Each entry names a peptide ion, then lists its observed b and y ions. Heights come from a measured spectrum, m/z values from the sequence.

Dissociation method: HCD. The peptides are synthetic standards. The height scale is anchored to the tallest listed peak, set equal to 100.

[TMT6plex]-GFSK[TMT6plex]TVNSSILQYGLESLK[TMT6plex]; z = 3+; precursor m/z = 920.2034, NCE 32
• [376.276]=56 "y(1)"
• [489.360]=11 "y(2)"
• [539.837]=11 "b(6)^2"
• [576.392]=33 "y(3)"
• [640.377]=11 "y(9)^2"
• [683.890]=44 "b(9)^2"
• [705.434]=33 "y(4)"
• [740.435]=67 "y(11)^2"
• [796.974]=89 "b(11)^2"
• [818.518]=22 "y(5)"
• [861.004]=100 "b(12)^2"
• [875.540]=67 "y(6)"
• [942.535]=33 "b(13)^2"
• [971.046]=44 "b(14)^2"
• [1027.588]=22 "b(15)^2"
• [1038.603]=44 "y(7)"
• [1092.109]=22 "b(16)^2"
• [1166.662]=22 "y(8)"
• [1279.741]=22 "b(8)"

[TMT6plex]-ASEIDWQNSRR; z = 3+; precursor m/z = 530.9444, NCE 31
• [175.119]=8 "y(1)"
• [301.207]=2 "b(1)"
• [330.680]=2 "y(5)^2"
• [388.239]=1 "b(2)"
• [423.720]=100 "y(6)^2"
• [481.234]=1 "y(7)^2"
• [517.282]=13 "b(3)"
• [532.295]=2 "y(4)"
• [537.776]=5 "y(8)^2"
• [630.366]=4 "b(4)"
• [645.813]=2 "y(10)^2"
• [708.857]=6 "b(10)^2"
• [745.393]=44 "b(5)"
• [931.472]=2 "b(6)"

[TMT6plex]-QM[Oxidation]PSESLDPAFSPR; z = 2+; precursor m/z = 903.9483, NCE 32
• [175.119]=1 "y(1)"
• [272.172]=3 "y(2)"
• [358.229]=16 "b(1)"
• [359.204]=1 "y(3)"
• [505.264]=7 "b(2)"
• [506.272]=2 "y(4)"
• [674.362]=100 "y(6)"
• [789.389]=1 "y(7)"
• [818.392]=2 "b(5)"
• [989.505]=2 "y(9)"
• [1118.548]=1 "y(10)"
• [1133.535]=14 "b(8)"
• [1301.625]=2 "b(10)"
• [1302.632]=7 "y(12)"

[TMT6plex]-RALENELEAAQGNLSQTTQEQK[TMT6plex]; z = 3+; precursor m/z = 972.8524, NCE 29
• [350.221]=6 "b(4)^2"
• [376.276]=100 "y(1)"
• [386.271]=12 "b(1)"
• [407.243]=3 "b(5)^2"
• [457.308]=4 "b(2)"
• [471.764]=35 "b(6)^2"
• [504.334]=87 "y(2)"
• [528.306]=28 "b(7)^2"
• [570.393]=7 "b(3)"
• [592.827]=87 "b(8)^2"
• [628.346]=76 "b(9)^2"
• [633.377]=87 "y(3)"
• [663.864]=40 "b(10)^2"
• [699.435]=22 "b(4)"
• [727.894]=43 "b(11)^2"
• [756.404]=29 "b(12)^2"
• [761.435]=59 "y(4)"
• [813.426]=75 "b(13)^2"
• [862.483]=96 "y(5)"
• [869.968]=26 "b(14)^2"
• [913.484]=22 "b(15)^2"
• [931.476]=4 "y(15)^2"
• [942.521]=37 "b(6)"
• [977.513]=10 "b(16)^2"
• [1028.037]=6 "b(17)^2"
• [1055.605]=19 "b(7)"
• [1078.561]=4 "b(18)^2"
• [1091.589]=43 "y(7)"
• [1178.621]=88 "y(8)"
• [1184.647]=46 "b(8)"
• [1255.684]=26 "b(9)"
• [1291.706]=16 "y(9)"
• [1326.721]=38 "b(10)"
• [1405.748]=10 "y(10)"
• [1454.780]=18 "b(11)"
• [1462.770]=21 "y(11)"
• [1511.802]=7 "b(12)"
• [1590.828]=4 "y(12)"
• [1625.844]=10 "b(13)"
• [1738.929]=4 "b(14)"

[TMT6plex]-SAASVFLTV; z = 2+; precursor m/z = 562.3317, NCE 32
• [118.086]=4 "y(1)"
• [219.134]=39 "y(2)"
• [317.202]=1 "b(1)"
• [332.218]=1 "y(3)"
• [388.239]=1 "b(2)"
• [459.276]=4 "b(3)"
• [546.308]=21 "b(4)"
• [645.377]=77 "b(5)"
• [792.445]=100 "b(6)"
• [905.529]=22 "b(7)"

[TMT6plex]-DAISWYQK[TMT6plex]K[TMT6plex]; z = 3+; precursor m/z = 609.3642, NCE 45
• [345.197]=100 "b(1)"
• [367.270]=3 "y(2)^2"
• [376.276]=54 "y(1)"
• [416.234]=97 "b(2)"
• [431.300]=4 "y(3)^2"
• [512.831]=5 "y(4)^2"
• [529.318]=55 "b(3)"
• [605.871]=3 "y(5)^2"
• [616.350]=56 "b(4)"
• [649.387]=8 "y(6)^2"
• [705.929]=1 "y(7)^2"
• [733.534]=8 "y(2)"
• [741.448]=3 "y(8)^2"
• [802.430]=15 "b(5)"
• [861.592]=5 "y(3)"
• [965.493]=8 "b(6)"
• [1024.656]=6 "y(4)"
• [1093.552]=5 "b(7)"
• [1210.735]=2 "y(5)"
• [1297.767]=3 "y(6)"